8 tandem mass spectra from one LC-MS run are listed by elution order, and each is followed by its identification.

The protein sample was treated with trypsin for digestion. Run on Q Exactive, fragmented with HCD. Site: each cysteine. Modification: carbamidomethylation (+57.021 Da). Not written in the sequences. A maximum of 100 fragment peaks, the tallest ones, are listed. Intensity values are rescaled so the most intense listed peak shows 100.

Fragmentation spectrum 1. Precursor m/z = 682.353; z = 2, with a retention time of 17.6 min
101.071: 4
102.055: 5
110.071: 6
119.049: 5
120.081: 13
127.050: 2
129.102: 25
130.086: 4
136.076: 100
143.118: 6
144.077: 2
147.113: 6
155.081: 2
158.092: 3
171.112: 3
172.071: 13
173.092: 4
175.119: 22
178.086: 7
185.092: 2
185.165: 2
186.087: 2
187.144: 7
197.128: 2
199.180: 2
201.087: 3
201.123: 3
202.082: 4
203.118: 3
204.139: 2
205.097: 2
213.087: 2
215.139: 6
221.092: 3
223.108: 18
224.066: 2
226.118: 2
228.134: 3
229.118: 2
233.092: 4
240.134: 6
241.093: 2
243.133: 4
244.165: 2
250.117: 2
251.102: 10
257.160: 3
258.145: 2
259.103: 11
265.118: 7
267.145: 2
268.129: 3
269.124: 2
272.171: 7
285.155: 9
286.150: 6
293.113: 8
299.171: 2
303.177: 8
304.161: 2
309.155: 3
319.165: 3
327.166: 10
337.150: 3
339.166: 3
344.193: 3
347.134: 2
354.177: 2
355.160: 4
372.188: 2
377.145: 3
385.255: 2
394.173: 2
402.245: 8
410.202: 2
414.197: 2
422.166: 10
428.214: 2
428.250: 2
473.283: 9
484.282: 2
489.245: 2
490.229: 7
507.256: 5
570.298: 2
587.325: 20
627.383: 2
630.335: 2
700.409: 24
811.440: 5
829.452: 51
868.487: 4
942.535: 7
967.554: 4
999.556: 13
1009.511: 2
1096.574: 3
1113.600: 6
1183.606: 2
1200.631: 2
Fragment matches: 175.119 y1, 303.177 y2, 402.245 y3, 473.283 y4, 587.325 y5, 700.409 y6, 829.452 y7, 942.535 y8, 999.556 y9, 1113.600 y10, 1200.631 y11, 251.102 b2, 422.166 b4, 158.092 y1-NH3, 286.150 y2-NH3, 570.298 y5-NH3, 811.440 y7-H2O, 1096.574 y10-NH3, 1183.606 y11-NH3, 233.092 b2-H2O, 347.134 b3-H2O, 223.108 a2, 337.150 a3, 394.173 a4, 143.118 GI-CO internal, 144.077 NG-CO internal, 171.112 GI internal, 172.071 NG internal, 186.087 NA internal, 202.082 SN internal, 215.139 IE-CO internal, 228.134 LN internal, 241.093 SNG-H2O internal, 243.133 IE internal, 259.103 SNG internal, 285.155 NGI internal, 299.171 LNA internal, 372.188 SNGI internal, 414.197 NGIE internal, 428.214 ELNA internal, 101.071 imm(Q), 102.055 imm(E), 136.076 imm(Y)
Putative peptide: YSNGIELNAVQR, probability 0.99
Modified residues: none
Cleavages seen: 11 of 11

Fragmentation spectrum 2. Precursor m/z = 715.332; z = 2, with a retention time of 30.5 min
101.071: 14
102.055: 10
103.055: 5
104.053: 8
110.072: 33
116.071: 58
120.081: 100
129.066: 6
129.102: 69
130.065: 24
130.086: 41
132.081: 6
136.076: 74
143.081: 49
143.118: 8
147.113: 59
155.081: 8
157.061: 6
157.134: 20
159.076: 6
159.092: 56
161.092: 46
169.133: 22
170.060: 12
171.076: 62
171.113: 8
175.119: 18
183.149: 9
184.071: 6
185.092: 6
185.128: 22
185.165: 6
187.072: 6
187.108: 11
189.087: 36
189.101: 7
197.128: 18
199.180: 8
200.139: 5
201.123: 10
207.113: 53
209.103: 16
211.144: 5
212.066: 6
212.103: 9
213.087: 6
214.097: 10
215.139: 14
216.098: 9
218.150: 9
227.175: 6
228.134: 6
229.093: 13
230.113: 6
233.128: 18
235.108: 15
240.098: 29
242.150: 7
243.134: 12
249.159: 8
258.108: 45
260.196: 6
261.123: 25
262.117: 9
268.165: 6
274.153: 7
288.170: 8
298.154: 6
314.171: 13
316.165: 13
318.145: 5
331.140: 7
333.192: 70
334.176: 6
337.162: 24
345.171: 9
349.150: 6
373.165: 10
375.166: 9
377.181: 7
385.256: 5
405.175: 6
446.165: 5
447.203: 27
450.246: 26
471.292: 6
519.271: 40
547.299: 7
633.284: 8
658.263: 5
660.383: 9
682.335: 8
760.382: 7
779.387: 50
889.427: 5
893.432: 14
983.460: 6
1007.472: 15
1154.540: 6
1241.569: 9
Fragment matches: 147.113 y1, 333.192 y2, 519.271 y3, 682.335 y4, 779.387 y5, 893.432 y6, 1007.472 y7, 1154.540 y8, 1241.569 y9, 189.087 b2, 129.102 y1-H2O, 130.086 y1-NH3, 316.165 y2-NH3, 171.076 b2-H2O, 258.108 b3-H2O, 405.175 b4-H2O, 161.092 a2, 207.113 SF-CO internal, 212.103 NP internal, 229.093 NN internal, 233.128 PY-CO internal, 235.108 SF internal, 261.123 PY internal, 262.117 FN internal, 331.140 SFN-H2O internal, 345.171 WW-CO internal, 349.150 SFN internal, 373.165 WW internal, 375.166 NPY internal, 447.203 PYW internal, 633.284 PYWW internal, 120.081 imm(F), 136.076 imm(Y), 159.092 imm(W)
Putative peptide: STSFNNPYWWK, probability 0.99
Modified residues: none
Cleavages seen: 9 of 10

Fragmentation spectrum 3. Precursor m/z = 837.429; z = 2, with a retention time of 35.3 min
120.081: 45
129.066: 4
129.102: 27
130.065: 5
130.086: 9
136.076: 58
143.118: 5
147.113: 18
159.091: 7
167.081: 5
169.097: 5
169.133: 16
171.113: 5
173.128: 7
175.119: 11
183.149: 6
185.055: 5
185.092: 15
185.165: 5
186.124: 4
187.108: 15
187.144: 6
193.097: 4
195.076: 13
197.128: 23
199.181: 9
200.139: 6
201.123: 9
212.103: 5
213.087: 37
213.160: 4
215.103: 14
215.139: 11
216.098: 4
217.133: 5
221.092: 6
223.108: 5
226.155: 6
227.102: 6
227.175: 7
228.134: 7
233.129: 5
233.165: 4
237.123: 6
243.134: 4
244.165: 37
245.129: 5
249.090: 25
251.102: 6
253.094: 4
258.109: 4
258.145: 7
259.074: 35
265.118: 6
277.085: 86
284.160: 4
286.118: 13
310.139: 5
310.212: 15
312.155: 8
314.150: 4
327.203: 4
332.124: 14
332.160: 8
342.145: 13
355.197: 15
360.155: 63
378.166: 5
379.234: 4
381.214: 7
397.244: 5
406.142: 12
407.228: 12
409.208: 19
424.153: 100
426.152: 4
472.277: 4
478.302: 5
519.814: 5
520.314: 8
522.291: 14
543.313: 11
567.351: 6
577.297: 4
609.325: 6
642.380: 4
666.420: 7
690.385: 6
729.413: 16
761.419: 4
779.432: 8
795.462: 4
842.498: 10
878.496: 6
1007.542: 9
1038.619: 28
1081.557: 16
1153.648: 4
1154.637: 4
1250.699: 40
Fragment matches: 147.113 y1, 244.165 y2, 472.277 y4, 543.313 y5, 642.380 y6, 729.413 y7, 842.498 y8, 1038.619 y10, 519.814 y10++, 1153.648 y11, 1250.699 y12, 277.085 b2, 424.153 b3, 129.102 y1-H2O, 130.086 y1-NH3, 226.155 y2-H2O, 355.197 y3-H2O, 690.385 y13-H2O++, 213.087 b2-CH4SO, 259.074 b2-H2O, 360.155 b3-CH4SO, 406.142 b3-H2O, 249.090 a2, 143.118 VA-CO internal, 169.097 SV-H2O internal, 169.133 PV-CO internal, 171.113 VA internal, 173.128 IS-CO internal, 185.165 VI-CO internal, 187.108 SV internal, 197.128 PV internal, 201.123 IS internal, 213.160 VI internal, 217.133 FP-CO internal, 227.102 EP internal, 245.129 FP internal, 258.145 SVA internal, 310.139 PDP internal, 310.212 PVI internal, 312.155 DPV internal, 397.244 PVIS internal, 409.208 PDPV internal, 522.291 PDPVI internal, 567.351 PVISVA internal, 609.325 PDPVIS internal, 120.081 imm(F)
Putative peptide: M[Oxidation]EFPDPVISVAVEPK, probability 0.99
Modified residues: oxidation on M1
Cleavages seen: 11 of 14

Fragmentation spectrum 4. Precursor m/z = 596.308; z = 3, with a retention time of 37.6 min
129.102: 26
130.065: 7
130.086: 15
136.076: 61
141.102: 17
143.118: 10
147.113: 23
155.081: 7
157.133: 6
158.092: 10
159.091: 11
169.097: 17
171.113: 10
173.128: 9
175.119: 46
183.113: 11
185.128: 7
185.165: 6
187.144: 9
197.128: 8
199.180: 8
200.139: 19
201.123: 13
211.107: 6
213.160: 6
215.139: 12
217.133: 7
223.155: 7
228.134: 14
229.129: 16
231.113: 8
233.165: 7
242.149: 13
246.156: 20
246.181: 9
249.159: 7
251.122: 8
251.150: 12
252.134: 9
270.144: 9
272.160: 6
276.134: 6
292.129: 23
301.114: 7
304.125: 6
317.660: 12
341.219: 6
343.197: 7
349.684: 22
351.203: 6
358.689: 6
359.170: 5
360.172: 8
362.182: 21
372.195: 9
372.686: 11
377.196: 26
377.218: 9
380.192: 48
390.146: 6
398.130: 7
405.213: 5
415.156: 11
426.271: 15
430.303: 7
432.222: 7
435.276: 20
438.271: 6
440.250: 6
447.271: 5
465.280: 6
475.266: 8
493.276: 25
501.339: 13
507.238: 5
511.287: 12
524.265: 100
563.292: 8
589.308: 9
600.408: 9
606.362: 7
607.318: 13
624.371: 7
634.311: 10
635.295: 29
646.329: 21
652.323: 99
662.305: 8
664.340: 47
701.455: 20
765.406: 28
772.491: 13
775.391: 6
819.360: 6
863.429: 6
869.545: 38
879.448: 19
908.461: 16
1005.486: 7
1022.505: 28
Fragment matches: 175.119 y1, 246.156 y2, 377.196 y3, 524.265 y4, 652.323 y5, 765.406 y6, 879.448 y7, 380.192 b3, 493.276 b4, 607.318 b5, 664.340 b6, 908.461 b8, 1022.505 b9, 158.092 y1-NH3, 229.129 y2-NH3, 360.172 y3-NH3, 507.238 y4-NH3, 635.295 y5-NH3, 362.182 b3-H2O, 475.266 b4-H2O, 589.308 b5-H2O, 646.329 b6-H2O, 372.195 b7-H2O++, 372.686 b7-NH3++, 1005.486 b9-NH3, 215.139 a2, 465.280 a4, 155.081 GP internal, 200.139 IN-CO internal, 223.155 LH-CO internal, 228.134 IN internal, 242.149 IQ internal, 251.150 LH internal, 276.134 QF internal, 359.170 PFN internal
Putative peptide: ELHINGPFNIQFMAR, probability 0.99
Modified residues: none
Cleavages seen: 11 of 14

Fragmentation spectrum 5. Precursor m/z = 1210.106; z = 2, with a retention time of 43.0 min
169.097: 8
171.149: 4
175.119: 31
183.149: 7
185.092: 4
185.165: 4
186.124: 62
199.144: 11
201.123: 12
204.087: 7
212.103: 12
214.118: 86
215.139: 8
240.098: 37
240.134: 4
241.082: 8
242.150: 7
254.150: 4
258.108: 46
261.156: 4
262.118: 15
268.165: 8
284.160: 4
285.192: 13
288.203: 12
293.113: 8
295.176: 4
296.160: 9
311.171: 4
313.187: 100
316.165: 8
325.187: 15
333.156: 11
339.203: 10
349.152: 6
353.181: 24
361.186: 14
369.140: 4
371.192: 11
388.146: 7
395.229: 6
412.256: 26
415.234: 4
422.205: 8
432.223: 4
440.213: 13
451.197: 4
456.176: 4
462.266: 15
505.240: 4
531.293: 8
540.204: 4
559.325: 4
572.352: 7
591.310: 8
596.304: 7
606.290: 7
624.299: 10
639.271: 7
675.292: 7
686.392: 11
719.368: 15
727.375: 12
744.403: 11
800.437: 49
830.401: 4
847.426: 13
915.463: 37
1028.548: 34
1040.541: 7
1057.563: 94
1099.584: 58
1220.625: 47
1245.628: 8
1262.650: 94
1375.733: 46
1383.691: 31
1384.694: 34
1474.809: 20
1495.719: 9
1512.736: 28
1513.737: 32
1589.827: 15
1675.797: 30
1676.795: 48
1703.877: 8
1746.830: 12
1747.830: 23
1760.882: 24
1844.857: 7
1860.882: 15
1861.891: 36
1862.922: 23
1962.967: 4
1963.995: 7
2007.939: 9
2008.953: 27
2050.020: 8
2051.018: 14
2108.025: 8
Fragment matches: 175.119 y1, 288.203 y2, 462.266 y4, 591.310 y5, 719.368 y6, 847.426 y7, 1057.563 y9, 1220.625 y10, 1383.691 y11, 1512.736 y12, 1675.797 y13, 1746.830 y14, 1860.882 y15, 2007.939 y16, 214.118 b2, 313.187 b3, 412.256 b4, 559.325 b5, 744.403 b7, 830.401 y7-NH3, 1040.541 y9-NH3, 295.176 b3-H2O, 296.160 b3-NH3, 395.229 b4-NH3, 727.375 b7-NH3, 186.124 a2, 285.192 a3, 333.156 FNA internal, 339.203 PLQ internal, 349.152 NAY internal, 361.186 VFN internal, 432.223 VFNA internal, 456.176 YEY internal, 596.304 PLQQE internal, 1384.694 y11 M+1, 1513.737 y12 M+1, 1676.795 y13 M+1, 1747.830 y14 M+1
Putative peptide: NVVVFNAYEYYPLQQESSLR, probability 0.99
Modified residues: none
Cleavages seen: 16 of 19

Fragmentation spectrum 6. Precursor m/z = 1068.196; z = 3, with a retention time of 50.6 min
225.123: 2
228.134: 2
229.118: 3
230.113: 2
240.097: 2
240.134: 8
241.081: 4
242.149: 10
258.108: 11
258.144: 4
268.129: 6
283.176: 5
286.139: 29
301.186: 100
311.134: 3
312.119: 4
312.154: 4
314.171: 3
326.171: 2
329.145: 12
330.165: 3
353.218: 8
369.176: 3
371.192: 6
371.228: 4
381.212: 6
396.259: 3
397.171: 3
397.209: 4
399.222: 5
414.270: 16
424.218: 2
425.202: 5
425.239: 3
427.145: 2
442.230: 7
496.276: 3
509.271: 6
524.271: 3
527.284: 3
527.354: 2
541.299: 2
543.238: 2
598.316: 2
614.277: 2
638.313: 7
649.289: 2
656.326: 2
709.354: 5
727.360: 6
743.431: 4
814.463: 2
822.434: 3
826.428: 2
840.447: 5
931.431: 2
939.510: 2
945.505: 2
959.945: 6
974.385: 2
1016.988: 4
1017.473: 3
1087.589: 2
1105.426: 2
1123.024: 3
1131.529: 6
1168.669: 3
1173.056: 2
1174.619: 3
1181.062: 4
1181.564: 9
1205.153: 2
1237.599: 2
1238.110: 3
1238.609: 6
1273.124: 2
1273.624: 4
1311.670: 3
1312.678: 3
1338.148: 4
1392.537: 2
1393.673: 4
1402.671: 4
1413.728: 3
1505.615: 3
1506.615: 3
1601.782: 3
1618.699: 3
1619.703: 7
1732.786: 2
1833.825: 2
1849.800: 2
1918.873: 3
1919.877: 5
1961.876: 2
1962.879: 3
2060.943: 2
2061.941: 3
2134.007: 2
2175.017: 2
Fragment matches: 301.186 y3, 414.270 y4, 527.354 y5, 945.505 y9, 1087.589 y11, 1174.619 y12, 1311.670 y13, 1017.473 y20++, 1402.671 y27++, 286.139 b3, 399.222 b4, 527.284 b5, 656.326 b6, 727.360 b7, 840.447 b8, 939.510 b9, 283.176 y3-H2O, 396.259 y4-H2O, 1173.056 y23-H2O++, 1393.673 y27-H2O++, 268.129 b3-H2O, 381.212 b4-H2O, 509.271 b5-H2O, 638.313 b6-H2O, 709.354 b7-H2O, 822.434 b8-H2O, 258.144 a3, 371.228 a4, 1601.782 parent++, 229.118 VE internal, 230.113 SAA internal, 240.097 QE-H2O internal, 242.149 IQ internal, 258.108 QE internal, 311.134 QEA-H2O internal, 312.154 VET-H2O internal, 314.171 EAL internal, 329.145 QEA internal, 330.165 VET internal, 371.192 IQE internal, 442.230 IQEA internal, 1312.678 y13 M+1
Putative peptide: EGVIQEALVETIGCSGM[Oxidation]THSAAM[Oxidation]AAEILPGK, probability 0.90
Modified residues: oxidation on M17 and oxidation on M23
Cleavages seen: 15 of 30

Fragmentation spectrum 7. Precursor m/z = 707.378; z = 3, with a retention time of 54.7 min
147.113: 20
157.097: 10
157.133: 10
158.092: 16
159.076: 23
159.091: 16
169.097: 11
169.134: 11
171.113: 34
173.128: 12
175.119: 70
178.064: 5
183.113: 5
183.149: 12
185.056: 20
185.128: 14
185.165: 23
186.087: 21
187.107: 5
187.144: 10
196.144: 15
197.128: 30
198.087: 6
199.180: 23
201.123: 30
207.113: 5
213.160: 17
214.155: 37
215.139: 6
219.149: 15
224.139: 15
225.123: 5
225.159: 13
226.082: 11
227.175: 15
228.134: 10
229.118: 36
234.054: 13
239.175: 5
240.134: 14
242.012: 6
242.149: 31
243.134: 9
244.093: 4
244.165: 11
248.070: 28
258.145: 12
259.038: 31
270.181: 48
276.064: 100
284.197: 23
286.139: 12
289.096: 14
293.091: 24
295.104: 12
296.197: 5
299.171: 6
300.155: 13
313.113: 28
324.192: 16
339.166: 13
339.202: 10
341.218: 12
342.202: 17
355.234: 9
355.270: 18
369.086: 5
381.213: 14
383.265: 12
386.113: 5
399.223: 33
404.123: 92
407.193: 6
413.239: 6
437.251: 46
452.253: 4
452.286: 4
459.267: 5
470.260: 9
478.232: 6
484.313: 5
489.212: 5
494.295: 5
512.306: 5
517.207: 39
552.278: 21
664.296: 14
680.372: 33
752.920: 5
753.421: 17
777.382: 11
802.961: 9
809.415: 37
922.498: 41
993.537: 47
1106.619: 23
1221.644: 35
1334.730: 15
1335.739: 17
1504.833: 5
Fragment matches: 175.119 y1, 437.251 y3, 552.278 y4, 680.372 y5, 809.415 y6, 922.498 y7, 993.537 y8, 1106.619 y9, 1221.644 y10, 1334.730 y11, 1504.833 y13, 752.920 y13++, 276.064 b2, 404.123 b3, 517.207 b4, 158.092 y1-NH3, 386.113 b3-H2O, 248.070 a2, 489.212 a4, 270.181 LVG internal, 284.197 GLL internal, 300.155 DLA internal, 341.218 QLV internal, 342.202 LLD internal, 383.265 LVGL internal, 399.223 GLLD internal, 407.193 KDY internal, 413.239 LDLA internal, 1335.739 y11 M+1
Putative peptide: DCQLVGLLDLALEKDYVR, probability 0.99
Modified residues: only the fixed ones
Cleavages seen: 14 of 17

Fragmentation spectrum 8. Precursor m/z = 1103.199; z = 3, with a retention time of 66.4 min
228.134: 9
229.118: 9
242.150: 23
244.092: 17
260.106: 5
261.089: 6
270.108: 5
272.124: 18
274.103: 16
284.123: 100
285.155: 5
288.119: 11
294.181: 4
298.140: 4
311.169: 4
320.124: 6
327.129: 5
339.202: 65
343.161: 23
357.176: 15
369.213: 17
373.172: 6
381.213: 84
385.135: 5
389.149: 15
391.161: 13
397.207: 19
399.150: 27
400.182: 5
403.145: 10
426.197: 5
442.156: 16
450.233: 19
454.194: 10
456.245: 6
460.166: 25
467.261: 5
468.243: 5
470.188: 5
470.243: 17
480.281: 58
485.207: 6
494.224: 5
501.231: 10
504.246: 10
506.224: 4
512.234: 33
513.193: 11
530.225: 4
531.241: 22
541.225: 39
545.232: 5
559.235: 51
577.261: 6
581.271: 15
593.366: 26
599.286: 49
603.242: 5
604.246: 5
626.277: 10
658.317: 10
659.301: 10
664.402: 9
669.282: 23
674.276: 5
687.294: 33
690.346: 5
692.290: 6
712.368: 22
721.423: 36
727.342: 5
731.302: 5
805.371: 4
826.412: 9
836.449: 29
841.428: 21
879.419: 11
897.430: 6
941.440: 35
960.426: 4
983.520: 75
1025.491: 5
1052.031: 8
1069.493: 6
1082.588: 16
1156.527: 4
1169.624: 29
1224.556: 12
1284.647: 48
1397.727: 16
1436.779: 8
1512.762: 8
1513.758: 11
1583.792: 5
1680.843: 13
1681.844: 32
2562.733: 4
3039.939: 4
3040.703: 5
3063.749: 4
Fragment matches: 381.213 y3, 480.281 y4, 593.366 y5, 664.402 y6, 721.423 y7, 836.449 y8, 983.520 y9, 1082.588 y10, 1169.624 y11, 1284.647 y12, 1397.727 y13, 1512.762 y14, 1583.792 y15, 1680.843 y16, 288.119 b3, 403.145 b4, 460.166 b5, 559.235 b6, 687.294 b7, 897.430 b9, 1025.491 b10, 1156.527 b11, 270.108 b3-H2O, 385.135 b4-H2O, 442.156 b5-H2O, 541.225 b6-H2O, 669.282 b7-H2O, 879.419 b9-H2O, 531.241 a6, 659.301 a7, 228.134 VQ internal, 229.118 DI internal, 242.150 IQ internal, 244.092 DGA internal, 260.106 QM internal, 261.089 ME internal, 272.124 DGV internal, 274.103 TDG internal, 284.123 DPA internal, 285.155 GVQ internal, 320.124 FDG internal, 327.129 NDP internal, 339.202 QPI internal, 343.161 IND internal, 357.176 EIN internal, 373.172 TDGV internal, 389.149 QME internal, 391.161 FDGA internal, 397.207 PADI internal, 399.150 DPAD internal, 400.182 DGVQ internal, 467.261 QPIQ internal, 470.243 PIQM internal, 512.234 PADID internal, 599.286 PIQME internal, 712.368 PIQMEI internal, 1513.758 y14 M+1
Putative peptide: DATDGVQPIQMEINDPADIDSVFDGAIVYAK, probability 0.99
Modified residues: none
Cleavages seen: 22 of 30